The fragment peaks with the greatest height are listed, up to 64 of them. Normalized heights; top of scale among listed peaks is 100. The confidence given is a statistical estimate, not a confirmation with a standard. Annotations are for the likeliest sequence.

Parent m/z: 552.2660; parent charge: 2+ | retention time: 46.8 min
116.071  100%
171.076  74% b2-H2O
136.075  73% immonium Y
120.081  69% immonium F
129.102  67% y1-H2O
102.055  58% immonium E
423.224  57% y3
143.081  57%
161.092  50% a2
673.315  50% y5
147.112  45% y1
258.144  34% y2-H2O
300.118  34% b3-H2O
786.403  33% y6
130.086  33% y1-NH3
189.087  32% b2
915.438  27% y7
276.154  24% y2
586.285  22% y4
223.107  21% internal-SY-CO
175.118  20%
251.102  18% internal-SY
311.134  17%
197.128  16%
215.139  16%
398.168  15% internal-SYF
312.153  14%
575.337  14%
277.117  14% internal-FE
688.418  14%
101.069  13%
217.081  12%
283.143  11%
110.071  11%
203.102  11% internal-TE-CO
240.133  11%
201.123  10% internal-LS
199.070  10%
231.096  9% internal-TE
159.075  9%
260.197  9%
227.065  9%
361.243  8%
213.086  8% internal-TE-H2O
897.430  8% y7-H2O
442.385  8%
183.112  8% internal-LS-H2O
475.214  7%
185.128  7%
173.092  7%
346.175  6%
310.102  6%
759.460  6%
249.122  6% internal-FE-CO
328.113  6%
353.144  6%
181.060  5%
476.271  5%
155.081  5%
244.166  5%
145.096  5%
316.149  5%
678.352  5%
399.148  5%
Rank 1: STELSYFEK
Chance of being right: 99%
Modifications: none | Molecular formula: C50H74N10O18 | Calculated monoisotopic mass: 1102.5183 Da | Mass error: -0.7 ppm | Matched intensity: 66% | Cleavages seen: 7 of 8 | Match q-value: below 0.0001 | Protein match: Methyl-accepting chemotaxis protein (HMPREF9195_00648, A0AA87THF8) | Precursor neutral mass: 1102.517 Da

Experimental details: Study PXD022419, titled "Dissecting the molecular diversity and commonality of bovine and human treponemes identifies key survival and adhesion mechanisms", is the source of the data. Sample details: material: cell pellet. The proteins were cleaved with trypsin. Recorded on Q Exactive.